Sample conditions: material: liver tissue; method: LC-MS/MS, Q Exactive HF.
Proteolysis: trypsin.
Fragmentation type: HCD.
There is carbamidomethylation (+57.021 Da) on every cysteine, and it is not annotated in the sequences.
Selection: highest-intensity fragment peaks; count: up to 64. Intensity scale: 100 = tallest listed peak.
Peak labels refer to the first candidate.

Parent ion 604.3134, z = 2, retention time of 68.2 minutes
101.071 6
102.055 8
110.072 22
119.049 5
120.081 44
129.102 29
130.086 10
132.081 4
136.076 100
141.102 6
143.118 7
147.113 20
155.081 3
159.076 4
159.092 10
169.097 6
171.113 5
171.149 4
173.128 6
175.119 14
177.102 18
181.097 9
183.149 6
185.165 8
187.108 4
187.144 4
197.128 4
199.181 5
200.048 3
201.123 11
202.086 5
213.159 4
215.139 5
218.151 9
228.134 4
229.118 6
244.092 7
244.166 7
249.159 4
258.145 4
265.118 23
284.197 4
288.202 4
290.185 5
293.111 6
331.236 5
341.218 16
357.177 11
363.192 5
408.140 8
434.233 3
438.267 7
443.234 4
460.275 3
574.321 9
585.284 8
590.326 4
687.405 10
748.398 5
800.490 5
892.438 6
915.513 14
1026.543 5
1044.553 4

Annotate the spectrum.
* 136.076 = immonium Y
* 129.102 = y1-H2O
* 265.118 = a2
* 147.113 = y1
* 341.218 = internal ILN
* 915.513 = y8
* 201.123 = y2-NH3
* 357.177 = internal LNE
* 130.086 = y1-NH3
* 687.405 = y6
* 574.321 = y5
* 218.151 = y2
* 102.055 = immonium E
* 408.140 = b3
* 293.111 = b2
* 800.490 = y7
* 331.236 = y3
* 1026.543 = y9-H2O
* 1044.553 = y9
* 460.275 = y4

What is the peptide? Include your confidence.
* YQ[Deamidated]DILNEIAK (prob. 99%)

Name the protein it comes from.
Ras GTPase-activating-like protein IQGAP2 (IQGAP2, Q13576), residues 1393 to 1402.